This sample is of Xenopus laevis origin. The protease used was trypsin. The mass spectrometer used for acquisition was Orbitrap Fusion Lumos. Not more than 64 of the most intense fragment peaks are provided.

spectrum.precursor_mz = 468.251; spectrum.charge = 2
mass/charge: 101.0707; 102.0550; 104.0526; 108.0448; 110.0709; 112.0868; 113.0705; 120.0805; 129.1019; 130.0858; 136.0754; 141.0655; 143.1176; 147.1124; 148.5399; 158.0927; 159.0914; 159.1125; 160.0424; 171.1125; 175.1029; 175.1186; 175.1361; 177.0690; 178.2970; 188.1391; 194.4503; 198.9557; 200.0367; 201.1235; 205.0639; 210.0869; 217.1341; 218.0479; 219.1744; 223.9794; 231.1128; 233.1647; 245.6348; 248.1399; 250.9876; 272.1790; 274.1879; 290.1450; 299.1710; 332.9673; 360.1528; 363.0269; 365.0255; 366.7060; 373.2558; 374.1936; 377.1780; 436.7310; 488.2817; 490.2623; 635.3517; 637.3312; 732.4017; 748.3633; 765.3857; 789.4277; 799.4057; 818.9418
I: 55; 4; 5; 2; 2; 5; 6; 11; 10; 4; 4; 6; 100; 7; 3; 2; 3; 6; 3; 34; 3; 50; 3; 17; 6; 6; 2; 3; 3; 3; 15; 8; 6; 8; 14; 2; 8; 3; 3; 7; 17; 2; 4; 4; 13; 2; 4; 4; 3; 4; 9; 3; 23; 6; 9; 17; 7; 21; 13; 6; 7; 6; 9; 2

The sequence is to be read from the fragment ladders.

Precursor (2+) at m/z 468.251: neutral mass 934.487 Da.

Start at 19.018 (water plus a proton) and follow the y series from the C-terminus:
y1 175.1186: +156.1008 = R
y2 290.1450: +115.0264 = D
y3 377.1780: +87.0330 = S
y4 490.2623: +113.0843 = L/I
y5 637.3312: +147.0689 = F
y6 765.3857: +128.0545 = Q
MH+ - last y ion: 170.11 = tentatively A + V, or G + L/I, order unknown

Series: b; read from: N-terminus; start: a proton (1.007):
b2 171.1125: +170.1052 = tentatively A + V, or G + L/I, order unknown
b3 299.1710: +128.0585 = Q

Partial sequence: <170.1052>QFLSDR. Any L could be I.

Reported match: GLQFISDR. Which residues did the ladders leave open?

170.1052: GL, 170.106 by calculation
Its calculated mass is 934.487 Da, and the precursor gives 934.487.

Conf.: 0.99
Peak annotations:
- 175.12: y1
- 290.15: y2
- 377.18: y3
- 490.26: y4
- 245.63: y4++
- 637.33: y5
- 765.39: y6
- 171.11: b2
- 299.17: b3
- 158.09: y1-NH3
- 360.15: y3-NH3
- 748.36: y6-NH3
- 374.19: y6-H2O++
- 143.12: a2
- 201.12: int(IS)
- 101.07: imm(Q)
- 112.09: imm(R-NH3)
- 120.08: imm(F)